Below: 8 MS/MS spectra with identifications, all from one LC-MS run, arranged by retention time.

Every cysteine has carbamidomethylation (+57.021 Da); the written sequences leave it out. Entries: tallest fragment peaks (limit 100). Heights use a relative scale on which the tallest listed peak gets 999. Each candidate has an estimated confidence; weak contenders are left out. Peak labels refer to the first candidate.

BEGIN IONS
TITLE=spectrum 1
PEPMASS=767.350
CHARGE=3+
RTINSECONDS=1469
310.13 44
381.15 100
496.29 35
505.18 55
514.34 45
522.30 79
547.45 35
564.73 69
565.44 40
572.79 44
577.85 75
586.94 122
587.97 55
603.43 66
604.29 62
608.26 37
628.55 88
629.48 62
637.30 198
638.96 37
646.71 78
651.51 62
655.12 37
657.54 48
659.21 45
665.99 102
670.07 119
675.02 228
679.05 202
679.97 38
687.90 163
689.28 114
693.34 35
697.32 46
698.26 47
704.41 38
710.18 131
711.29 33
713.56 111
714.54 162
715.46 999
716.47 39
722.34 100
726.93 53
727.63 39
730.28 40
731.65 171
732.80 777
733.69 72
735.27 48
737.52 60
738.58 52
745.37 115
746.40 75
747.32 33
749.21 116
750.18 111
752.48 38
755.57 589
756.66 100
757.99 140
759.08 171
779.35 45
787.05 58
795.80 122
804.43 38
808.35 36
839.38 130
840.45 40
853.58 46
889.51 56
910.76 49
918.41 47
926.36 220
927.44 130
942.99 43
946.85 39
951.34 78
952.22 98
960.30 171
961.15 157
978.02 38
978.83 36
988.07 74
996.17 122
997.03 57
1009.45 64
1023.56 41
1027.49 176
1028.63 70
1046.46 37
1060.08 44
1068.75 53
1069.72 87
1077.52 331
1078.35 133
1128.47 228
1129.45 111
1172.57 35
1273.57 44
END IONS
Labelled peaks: {"y2": 310.13, "y3": 381.15, "y6": 710.18, "y7": 839.38, "y8": 926.36, "y9": 1027.49, "y10": 1128.47, "y14++": 804.43, "y16++": 889.51, "b8": 693.34, "b9": 808.35, "b12": 1172.57, "b12++": 586.94, "b13": 1273.57, "b14++": 687.90, "b15++": 731.65, "b19++": 960.30, "b20++": 996.17, "b21++": 1077.52, "b15-H2O++": 722.34, "b13++ or y11-H2O++": 637.30, "y6 isotope": 711.29, "y7 isotope": 840.45, "y8 isotope": 927.44, "y9 isotope": 1028.63, "y10 isotope": 1129.45}
Match: VHGGATAVDNSYTTSEDDVAYK (prob. 99%)

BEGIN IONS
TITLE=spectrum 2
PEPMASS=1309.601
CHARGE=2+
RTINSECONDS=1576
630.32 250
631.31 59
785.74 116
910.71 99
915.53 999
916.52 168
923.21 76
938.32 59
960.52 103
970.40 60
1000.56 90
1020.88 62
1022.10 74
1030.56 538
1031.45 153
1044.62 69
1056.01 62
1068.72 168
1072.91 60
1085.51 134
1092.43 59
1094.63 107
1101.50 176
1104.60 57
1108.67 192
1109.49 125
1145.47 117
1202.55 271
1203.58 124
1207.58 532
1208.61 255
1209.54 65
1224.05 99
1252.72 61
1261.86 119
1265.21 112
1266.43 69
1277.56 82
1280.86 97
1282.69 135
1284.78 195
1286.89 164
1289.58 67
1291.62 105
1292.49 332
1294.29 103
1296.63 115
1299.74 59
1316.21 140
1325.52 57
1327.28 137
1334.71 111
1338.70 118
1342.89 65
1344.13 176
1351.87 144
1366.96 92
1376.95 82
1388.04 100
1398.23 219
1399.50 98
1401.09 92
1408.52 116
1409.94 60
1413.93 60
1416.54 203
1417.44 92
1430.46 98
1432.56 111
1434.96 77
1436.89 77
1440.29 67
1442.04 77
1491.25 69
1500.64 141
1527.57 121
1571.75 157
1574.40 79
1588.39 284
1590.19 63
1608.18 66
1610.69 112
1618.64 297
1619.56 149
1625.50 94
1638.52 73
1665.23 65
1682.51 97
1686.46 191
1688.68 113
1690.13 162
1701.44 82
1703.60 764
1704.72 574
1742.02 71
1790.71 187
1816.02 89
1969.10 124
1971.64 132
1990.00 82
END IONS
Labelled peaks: {"y6": 630.32, "y9": 915.53, "y10": 1030.56, "y11": 1101.50, "y12": 1202.55, "y14": 1430.46, "y16": 1618.64, "y18": 1790.71, "y22++": 1094.63, "y25++": 1252.72, "b10": 1000.56, "b14": 1416.54, "b17": 1703.60, "b14-NH3": 1399.50, "b15-NH3": 1500.64, "a13": 1289.58, "y6 isotope": 631.31, "y9 isotope": 916.52, "y10 isotope": 1031.45, "y12 isotope": 1203.58, "b14 isotope": 1417.44, "y16 isotope": 1619.56, "b17 isotope": 1704.72}
Match: NNTTQPGDTAGMEVTADPSTPEGTVK (prob. 90%)

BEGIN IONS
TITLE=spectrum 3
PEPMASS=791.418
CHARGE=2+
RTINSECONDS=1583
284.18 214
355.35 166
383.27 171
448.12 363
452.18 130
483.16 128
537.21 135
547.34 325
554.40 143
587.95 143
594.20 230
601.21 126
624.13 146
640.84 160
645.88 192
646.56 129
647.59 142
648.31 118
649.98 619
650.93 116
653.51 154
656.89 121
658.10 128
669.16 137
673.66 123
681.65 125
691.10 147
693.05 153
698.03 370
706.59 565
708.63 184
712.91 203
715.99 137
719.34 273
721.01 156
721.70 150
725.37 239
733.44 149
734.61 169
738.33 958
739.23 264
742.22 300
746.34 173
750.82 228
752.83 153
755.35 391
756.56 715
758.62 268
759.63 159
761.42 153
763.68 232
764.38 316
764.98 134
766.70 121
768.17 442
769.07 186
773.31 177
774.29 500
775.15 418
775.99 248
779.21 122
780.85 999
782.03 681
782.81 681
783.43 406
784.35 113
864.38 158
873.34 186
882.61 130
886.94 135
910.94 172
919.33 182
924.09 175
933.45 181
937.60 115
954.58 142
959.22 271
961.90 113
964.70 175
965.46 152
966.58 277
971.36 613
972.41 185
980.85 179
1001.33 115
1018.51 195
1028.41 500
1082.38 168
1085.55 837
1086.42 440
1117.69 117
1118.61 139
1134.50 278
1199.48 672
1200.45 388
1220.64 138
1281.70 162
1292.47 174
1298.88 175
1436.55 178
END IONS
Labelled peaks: {"y4": 448.12, "y5": 547.34, "y9": 971.36, "y10": 1028.41, "y11": 1085.55, "y12": 1199.48, "y13++": 649.98, "y14++": 706.59, "b3": 284.18, "b4": 383.27, "b6": 554.40, "b12": 1134.50, "b6-NH3": 537.21, "b7-NH3": 594.20, "precursor-H2O++": 782.81, "y9 isotope": 972.41, "y11 isotope": 1086.42, "y12 isotope": 1200.45}
Match: GIIVNGGPNNVVDGEK (prob. 99%)

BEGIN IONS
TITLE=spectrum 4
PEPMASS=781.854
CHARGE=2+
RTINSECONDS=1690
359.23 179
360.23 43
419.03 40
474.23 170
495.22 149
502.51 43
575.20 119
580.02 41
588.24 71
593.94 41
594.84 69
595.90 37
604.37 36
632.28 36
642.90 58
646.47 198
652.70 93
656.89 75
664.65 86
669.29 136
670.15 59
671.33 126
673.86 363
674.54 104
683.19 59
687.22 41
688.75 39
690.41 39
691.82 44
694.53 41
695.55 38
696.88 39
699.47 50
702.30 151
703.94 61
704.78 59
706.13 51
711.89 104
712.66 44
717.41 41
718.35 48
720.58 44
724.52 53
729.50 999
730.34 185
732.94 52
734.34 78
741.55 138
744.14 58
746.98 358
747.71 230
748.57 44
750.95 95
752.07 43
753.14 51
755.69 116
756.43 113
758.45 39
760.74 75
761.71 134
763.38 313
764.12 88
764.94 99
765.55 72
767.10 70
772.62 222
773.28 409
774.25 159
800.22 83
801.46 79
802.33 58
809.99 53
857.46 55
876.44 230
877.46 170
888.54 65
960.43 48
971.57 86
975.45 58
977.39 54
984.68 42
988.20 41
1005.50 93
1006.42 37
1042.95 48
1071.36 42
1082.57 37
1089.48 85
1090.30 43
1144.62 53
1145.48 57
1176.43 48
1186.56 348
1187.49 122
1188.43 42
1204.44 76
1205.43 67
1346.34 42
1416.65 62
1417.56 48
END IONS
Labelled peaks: {"y3": 359.23, "y5": 575.20, "y7": 763.38, "y8": 876.44, "y9": 975.45, "y11": 1186.56, "y12++": 673.86, "b5": 588.24, "b6": 687.22, "b7": 800.22, "b8": 857.46, "b11": 1204.44, "b6-H2O": 669.29, "a9": 960.43, "y4 or b4": 474.23, "b10 or y10": 1089.48, "precursor-H2O++": 773.28, "y3 isotope": 360.23, "b6-H2O isotope": 670.15, "b11 isotope": 1205.43}
Match: TDCPNVLGMTDPSR (prob. 99%)

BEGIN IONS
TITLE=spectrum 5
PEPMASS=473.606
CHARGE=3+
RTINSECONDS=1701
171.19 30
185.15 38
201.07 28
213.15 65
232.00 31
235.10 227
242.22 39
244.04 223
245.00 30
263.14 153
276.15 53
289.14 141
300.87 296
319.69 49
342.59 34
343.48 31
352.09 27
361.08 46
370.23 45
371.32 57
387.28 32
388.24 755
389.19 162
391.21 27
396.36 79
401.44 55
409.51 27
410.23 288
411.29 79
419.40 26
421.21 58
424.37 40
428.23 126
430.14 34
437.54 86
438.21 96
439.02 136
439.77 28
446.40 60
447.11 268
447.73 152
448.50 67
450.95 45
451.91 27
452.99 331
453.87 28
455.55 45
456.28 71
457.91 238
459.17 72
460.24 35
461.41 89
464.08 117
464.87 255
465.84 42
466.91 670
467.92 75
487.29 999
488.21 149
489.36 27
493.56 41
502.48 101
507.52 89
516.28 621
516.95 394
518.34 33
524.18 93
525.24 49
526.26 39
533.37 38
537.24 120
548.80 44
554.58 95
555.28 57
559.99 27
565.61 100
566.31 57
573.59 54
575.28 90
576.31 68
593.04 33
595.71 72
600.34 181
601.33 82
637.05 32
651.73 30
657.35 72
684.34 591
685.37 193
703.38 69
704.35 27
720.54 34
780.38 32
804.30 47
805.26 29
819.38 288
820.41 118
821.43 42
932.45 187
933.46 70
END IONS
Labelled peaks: {"y2": 289.14, "y3": 388.24, "y4": 487.29, "y5": 600.34, "y5++": 300.87, "b2": 276.15, "b4": 518.34, "b7": 819.38, "b7++": 410.23, "b8": 932.45, "b8++": 466.91, "b9++": 516.28, "y3-H2O": 370.23, "b8-H2O++": 457.91, "y3 isotope": 389.19, "y4 isotope": 488.21, "y5 isotope": 601.33, "b7 isotope": 820.41, "b8 isotope": 933.46}
Match: FKELSDVIVVNR (prob. 99%)

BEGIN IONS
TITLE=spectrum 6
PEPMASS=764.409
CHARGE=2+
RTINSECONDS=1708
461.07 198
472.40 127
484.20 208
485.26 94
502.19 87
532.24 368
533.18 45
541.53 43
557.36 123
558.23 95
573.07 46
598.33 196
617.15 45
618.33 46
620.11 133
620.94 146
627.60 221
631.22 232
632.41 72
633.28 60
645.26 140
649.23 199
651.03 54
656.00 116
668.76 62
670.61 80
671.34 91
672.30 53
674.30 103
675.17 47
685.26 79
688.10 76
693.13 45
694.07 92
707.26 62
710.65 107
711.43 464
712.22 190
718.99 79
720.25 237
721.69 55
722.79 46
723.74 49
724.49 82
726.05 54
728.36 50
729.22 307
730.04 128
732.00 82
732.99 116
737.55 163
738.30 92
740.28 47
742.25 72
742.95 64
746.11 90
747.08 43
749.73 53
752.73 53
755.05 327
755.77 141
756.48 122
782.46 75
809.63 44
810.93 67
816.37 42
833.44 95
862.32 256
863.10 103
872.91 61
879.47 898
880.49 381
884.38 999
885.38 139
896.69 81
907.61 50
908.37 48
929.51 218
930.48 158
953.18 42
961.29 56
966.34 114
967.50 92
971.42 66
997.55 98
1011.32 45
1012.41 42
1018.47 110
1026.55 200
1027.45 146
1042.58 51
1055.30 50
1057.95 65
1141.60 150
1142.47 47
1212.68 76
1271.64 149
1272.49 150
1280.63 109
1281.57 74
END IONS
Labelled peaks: {"y5": 557.36, "y6": 685.26, "y7": 782.46, "y8": 879.47, "y9": 1026.55, "y10": 1141.60, "y11": 1212.68, "b5": 502.19, "b6": 649.23, "b7": 746.11, "b9": 971.42, "b12": 1280.63, "b5-H2O": 484.20, "b6-H2O": 631.22, "b7-H2O": 728.36, "precursor-H2O++": 755.05, "b6-H2O isotope": 632.41, "b7 isotope": 747.08, "y8 isotope": 880.49, "y9 isotope": 1027.45, "y10 isotope": 1142.47, "b12 isotope": 1281.57}
Match: ESVADFPPQPVITK (prob. 99%)

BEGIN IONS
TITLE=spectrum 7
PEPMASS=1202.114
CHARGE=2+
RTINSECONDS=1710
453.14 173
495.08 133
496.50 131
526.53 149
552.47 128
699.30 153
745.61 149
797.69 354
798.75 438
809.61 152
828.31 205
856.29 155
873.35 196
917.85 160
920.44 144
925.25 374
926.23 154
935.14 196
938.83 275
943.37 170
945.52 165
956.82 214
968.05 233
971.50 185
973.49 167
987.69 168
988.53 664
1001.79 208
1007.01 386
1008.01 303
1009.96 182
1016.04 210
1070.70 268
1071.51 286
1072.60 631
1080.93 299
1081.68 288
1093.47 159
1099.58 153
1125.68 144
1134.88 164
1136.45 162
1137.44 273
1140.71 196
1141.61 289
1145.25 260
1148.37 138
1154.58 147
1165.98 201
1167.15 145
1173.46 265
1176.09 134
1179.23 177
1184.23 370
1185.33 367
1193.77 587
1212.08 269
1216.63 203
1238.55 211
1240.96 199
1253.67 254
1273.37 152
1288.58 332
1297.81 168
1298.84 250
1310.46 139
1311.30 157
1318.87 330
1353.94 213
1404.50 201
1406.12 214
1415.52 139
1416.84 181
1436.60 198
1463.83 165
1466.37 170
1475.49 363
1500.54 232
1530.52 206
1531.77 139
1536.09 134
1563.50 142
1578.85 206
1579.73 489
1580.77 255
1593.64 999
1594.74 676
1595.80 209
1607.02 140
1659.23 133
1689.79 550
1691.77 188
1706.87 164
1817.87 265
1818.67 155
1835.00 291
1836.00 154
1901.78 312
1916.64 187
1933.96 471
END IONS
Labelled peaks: {"y10": 1216.63, "y13": 1578.85, "y14": 1706.87, "y15": 1835.00, "y16": 1933.96, "y19++": 1145.25, "b16": 1901.78, "y14-NH3": 1689.79, "y15-NH3": 1817.87, "b4-NH3": 453.14, "b9-NH3": 1099.58, "b8-NH3 or y8-NH3": 971.50, "y8 or b8": 988.53, "y15-NH3 isotope": 1818.67, "y15 isotope": 1836.00}
Match: NQQVVQQYQAEVDKQDEILK (prob. 99%)

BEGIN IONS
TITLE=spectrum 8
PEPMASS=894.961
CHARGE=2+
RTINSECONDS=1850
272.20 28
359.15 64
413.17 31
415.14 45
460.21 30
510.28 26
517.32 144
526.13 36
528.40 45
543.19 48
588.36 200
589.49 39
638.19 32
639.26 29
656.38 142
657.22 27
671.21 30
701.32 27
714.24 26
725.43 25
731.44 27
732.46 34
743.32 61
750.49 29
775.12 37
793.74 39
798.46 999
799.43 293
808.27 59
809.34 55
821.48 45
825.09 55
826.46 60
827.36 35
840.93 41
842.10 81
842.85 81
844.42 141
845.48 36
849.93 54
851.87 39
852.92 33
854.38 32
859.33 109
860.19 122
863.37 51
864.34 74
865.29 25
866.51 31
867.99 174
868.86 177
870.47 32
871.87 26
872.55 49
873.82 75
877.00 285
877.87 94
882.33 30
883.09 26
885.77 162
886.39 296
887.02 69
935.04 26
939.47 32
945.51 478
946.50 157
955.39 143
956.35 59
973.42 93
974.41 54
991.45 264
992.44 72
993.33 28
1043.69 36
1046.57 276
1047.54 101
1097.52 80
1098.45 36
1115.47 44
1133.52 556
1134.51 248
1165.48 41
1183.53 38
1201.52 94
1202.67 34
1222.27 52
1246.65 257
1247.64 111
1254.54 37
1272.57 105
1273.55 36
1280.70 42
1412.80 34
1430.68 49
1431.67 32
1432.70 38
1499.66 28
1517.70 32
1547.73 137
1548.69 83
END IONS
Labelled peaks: {"y2": 272.20, "y3": 359.15, "y4": 460.21, "y5": 517.32, "y6": 588.36, "y7": 701.32, "y8": 798.46, "y9": 945.51, "y10": 1046.57, "y11": 1133.52, "y12": 1246.65, "y14": 1432.70, "y15": 1547.73, "b5": 543.19, "b6": 656.38, "b7": 743.32, "b8": 844.42, "b9": 991.45, "b11": 1201.52, "b12": 1272.57, "b14": 1430.68, "b15": 1517.70, "b5-NH3": 526.13, "b7-H2O": 725.43, "b8-H2O": 826.46, "b9-H2O": 973.42, "b11-H2O": 1183.53, "b14-H2O": 1412.80, "b15-H2O": 1499.66, "precursor-H2O++": 885.77, "y6 isotope": 589.49, "b6 isotope": 657.22, "y8 isotope": 799.43, "b8 isotope": 845.48, "y9 isotope": 946.50, "b9 isotope": 992.44, "y10 isotope": 1047.54, "y11 isotope": 1134.51, "b11 isotope": 1202.67, "y12 isotope": 1247.64, "b12 isotope": 1273.55, "b14 isotope": 1431.67, "y15 isotope": 1548.69}
Match: LQDGELSTFPIAGTSPR (prob. 99%)

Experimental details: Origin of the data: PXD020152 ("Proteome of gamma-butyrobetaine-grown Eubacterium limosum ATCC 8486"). The sample was prepared from Eubacterium limosum. Cells lysed (RIPA, urea/thiourea), TCA precipitated, reduced, alkylated, trypsin digested; online 2D LC (high-pH C18 in 8 fractions, then low-pH C18) on Orbitrap Fusion, data-dependent MS/MS. Recorded for this sample: strain: ATCC 8486; genome: CP019962.1; material: cells; treatment: gamma-butyrobetaine as growth substrate; dose: 50 mM; medium: defined anaerobic low salt medium. The protein sample was treated with trypsin for digestion. The mass spectrometer was Orbitrap Fusion. Low-resolution MS/MS; allow 0.5 m/z on fragment masses.